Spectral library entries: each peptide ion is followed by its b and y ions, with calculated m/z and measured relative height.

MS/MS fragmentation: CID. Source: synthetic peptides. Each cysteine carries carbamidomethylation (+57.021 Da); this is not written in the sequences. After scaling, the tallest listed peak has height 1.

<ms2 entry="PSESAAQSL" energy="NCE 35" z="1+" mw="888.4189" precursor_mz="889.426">
<x>314.135 347.193 401.167 418.230 472.204 489.267 543.241 576.299 671.299 705.341 758.332 792.373</x>
<intensity>0.120 0.030 0.150 0.040 0.200 0.060 0.440 0.070 1.000 0.090 0.550 0.020</intensity>
<ion>"b3" "y3" "b4" "y4" "b5" "y5" "b6" "y6" "b7" "y7" "b8" "y8"</ion>
</ms2>

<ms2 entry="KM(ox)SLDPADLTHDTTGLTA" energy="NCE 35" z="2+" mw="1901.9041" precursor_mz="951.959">
<x>462.256 476.254 563.304 591.281 613.298 670.811 678.330 721.335 759.371 771.859 800.370 814.394 815.389 856.912 874.398 887.912 907.435 916.437 987.482 1029.521 1088.529 1144.548 1215.585 1225.588 1312.638 1340.615 1427.665 1441.663 1540.749 1542.710 1627.781</x>
<intensity>0.030 0.030 0.040 0.510 0.020 0.020 0.030 0.040 0.080 0.120 0.130 0.020 0.180 1.000 0.190 0.050 0.790 0.220 0.080 0.170 0.110 0.070 0.040 0.090 0.940 0.080 0.060 0.040 0.010 0.010 0.030</intensity>
<ion>"y5" "b4" "y6" "b5" "b11++" "b12++" "y7" "b13++" "b7" "b14++" "b15++" "y16++" "y8" "b16++" "b8" "y17++" "b17++" "y9" "b9" "y10" "b10" "y11" "y12" "b11" "y13" "b12" "y14" "b13" "y15" "b14" "y16"</ion>
</ms2>

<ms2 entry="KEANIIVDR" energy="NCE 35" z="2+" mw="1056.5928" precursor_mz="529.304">
<x>175.119 222.116 258.145 290.146 329.182 389.214 443.225 502.298 556.309 615.382 669.393 729.425 768.461 800.462 883.488 929.505</x>
<intensity>0.211 0.070 0.053 0.070 0.035 0.246 0.018 0.719 0.105 0.228 0.088 0.316 0.053 0.965 0.298 1.000</intensity>
<ion>"y1" "b4++" "b2" "y2" "b3" "y3" "b4" "y4" "b5" "y5" "b6" "y6" "b7" "y7" "b8" "y8"</ion>
</ms2>

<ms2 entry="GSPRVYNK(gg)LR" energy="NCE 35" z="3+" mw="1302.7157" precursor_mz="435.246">
<x>145.061 175.119 288.203 322.696 330.677 387.698 404.227 508.767 530.341 531.812 565.309 580.338 644.384</x>
<intensity>0.040 0.010 0.060 0.010 0.010 0.570 0.010 0.050 0.020 0.020 0.020 1.000 0.020</intensity>
<ion>"b2" "y1" "y2" "y4++" "b6++" "b7++" "y5++" "b8++" "y3" "y7++" "b9++" "y8++" "y4"</ion>
</ms2>

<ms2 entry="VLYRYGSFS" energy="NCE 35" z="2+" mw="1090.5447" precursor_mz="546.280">
<x>213.160 253.118 340.150 376.223 397.172 420.224 440.203 493.758 496.745 532.324 560.235 695.388 716.336 752.409 839.441 879.400 986.509 992.484</x>
<intensity>0.220 0.100 0.030 0.080 0.040 0.010 0.070 0.420 0.090 0.170 0.090 0.090 0.120 0.110 0.220 1.000 0.110 0.040</intensity>
<ion>"b2" "y2" "y3" "b3" "y4" "b7++" "y7++" "b8++" "y8++" "b4" "y5" "b5" "y6" "b6" "b7" "y7" "b8" "y8"</ion>
</ms2>

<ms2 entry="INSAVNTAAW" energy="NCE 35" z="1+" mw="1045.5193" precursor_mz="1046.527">
<x>485.272 562.262 599.315 661.330 700.362 732.367 771.400 819.400 842.437</x>
<intensity>0.034 0.121 0.103 0.069 0.138 0.017 0.552 0.103 1.000</intensity>
<ion>"b5" "y5" "b6" "y6" "b7" "y7" "b8" "y8" "b9"</ion>
</ms2>

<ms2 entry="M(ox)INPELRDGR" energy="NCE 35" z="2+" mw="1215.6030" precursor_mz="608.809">
<x>232.140 375.170 421.728 616.353 842.448 985.477</x>
<intensity>0.905 0.048 0.048 0.048 0.048 1.000</intensity>
<ion>"y2" "b3" "y7++" "y5" "y7" "b8"</ion>
</ms2>

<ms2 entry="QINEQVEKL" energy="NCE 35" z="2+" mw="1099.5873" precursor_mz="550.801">
<x>242.150 244.658 260.197 389.239 430.230 485.235 486.772 488.308 616.366 712.362 745.409 841.405 859.452</x>
<intensity>0.250 0.125 0.750 0.750 0.250 1.000 0.125 0.625 0.375 0.250 0.250 0.500 0.750</intensity>
<ion>"b2" "y4++" "y2" "y3" "y7++" "b4" "y8++" "y4" "y5" "b6" "y6" "b7" "y7"</ion>
</ms2>

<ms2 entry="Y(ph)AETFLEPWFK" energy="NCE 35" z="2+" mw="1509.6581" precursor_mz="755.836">
<x>294.181 315.074 444.117 480.261 545.164 577.313 598.803 634.322 692.233 706.356 805.317 819.440 934.359 966.508 1031.412 1067.556 1196.599 1217.491 1267.636 1364.560</x>
<intensity>0.020 0.170 0.040 0.020 0.150 1.000 0.030 0.010 0.270 0.630 0.400 0.660 0.620 0.390 0.010 0.280 0.070 0.040 0.010 0.090</intensity>
<ion>"y2" "b2" "b3" "y3" "b4" "y4" "y9++" "y10++" "b5" "y5" "b6" "y6" "b7" "y7" "b8" "y8" "y9" "b9" "y10" "b10"</ion>
</ms2>

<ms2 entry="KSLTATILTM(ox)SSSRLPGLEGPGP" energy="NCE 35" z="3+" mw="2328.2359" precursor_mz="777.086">
<x>270.145 327.166 456.209 496.780 540.296 569.293 583.812 602.351 626.314 627.328 669.353 700.846 715.435 723.367 747.403 751.369 803.945 807.911 828.519 836.451 852.472 864.453 880.982 914.977 929.567 937.524 950.496 992.552 1001.020 1002.046 1030.556 1076.602 1079.083 1079.584 1101.078 1107.594</x>
<intensity>0.070 0.110 0.130 0.020 0.020 0.020 0.010 0.010 0.040 0.020 0.010 0.030 0.050 0.650 0.270 0.060 0.740 0.010 0.020 0.070 0.060 0.010 0.050 0.030 0.020 1.000 0.020 0.030 0.010 0.980 0.600 0.010 0.020 0.030 0.020 0.220</intensity>
<ion>"y3" "y4" "y5" "y10++" "y11++" "y6" "y12++" "b6" "y7" "y13++" "b13++" "y14++" "b7" "y8" "b14++" "y15++" "b15++" "y16++" "b8" "y9" "b16++" "y17++" "b17++" "y18++" "b9" "b18++" "y19++" "y10" "y20++" "b19++" "b20++" "b10" "b21++" "y11" "y22++" "b22++"</ion>
</ms2>

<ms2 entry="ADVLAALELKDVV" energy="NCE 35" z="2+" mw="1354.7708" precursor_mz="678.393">
<x>460.277 470.261 512.805 541.298 570.319 573.361 585.361 619.853 642.874 654.382 702.403 783.425 815.487 886.524 896.509 957.562 1024.604 1139.631 1238.699</x>
<intensity>0.030 0.020 0.070 0.030 0.520 0.030 0.030 1.000 0.140 0.050 0.020 0.030 0.020 0.020 0.060 0.020 0.100 0.640 0.080</intensity>
<ion>"y4" "b5" "b10++" "b6" "b11++" "y5" "y11++" "b12++" "y12++" "b7" "y6" "b8" "y7" "y8" "b9" "y9" "b10" "b11" "b12"</ion>
</ms2>

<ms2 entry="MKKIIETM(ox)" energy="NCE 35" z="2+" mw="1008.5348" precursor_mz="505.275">
<x>166.053 260.143 267.101 388.238 396.144 422.752 439.754 614.406 622.312 743.448 750.407 844.496 878.502</x>
<intensity>0.639 0.306 0.889 0.250 0.417 0.250 0.222 1.000 0.333 0.667 0.972 0.778 0.222</intensity>
<ion>"y1" "b2" "y2" "b3" "y3" "b7++" "y7++" "b5" "y5" "b6" "y6" "b7" "y7"</ion>
</ms2>

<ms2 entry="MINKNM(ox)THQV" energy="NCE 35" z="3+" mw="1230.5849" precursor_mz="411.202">
<x>245.132 246.145 437.216 484.251 493.731 494.237 550.779 557.760</x>
<intensity>0.080 0.020 0.020 0.020 0.010 1.000 0.360 0.040</intensity>
<ion>"b2" "y2" "y7++" "y4" "b8++" "y8++" "y9++" "b9++"</ion>
</ms2>

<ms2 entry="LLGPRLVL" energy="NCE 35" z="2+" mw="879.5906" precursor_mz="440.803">
<x>132.102 227.175 231.170 284.197 327.719 375.255 384.261 537.351 597.408 650.435 654.430 749.503 767.514</x>
<intensity>0.030 0.380 0.020 0.250 0.070 0.330 0.150 0.010 0.130 0.030 1.000 0.220 0.060</intensity>
<ion>"y1" "b2" "y2" "b3" "y6++" "b7++" "y7++" "b5" "y5" "b6" "y6" "b7" "y7"</ion>
</ms2>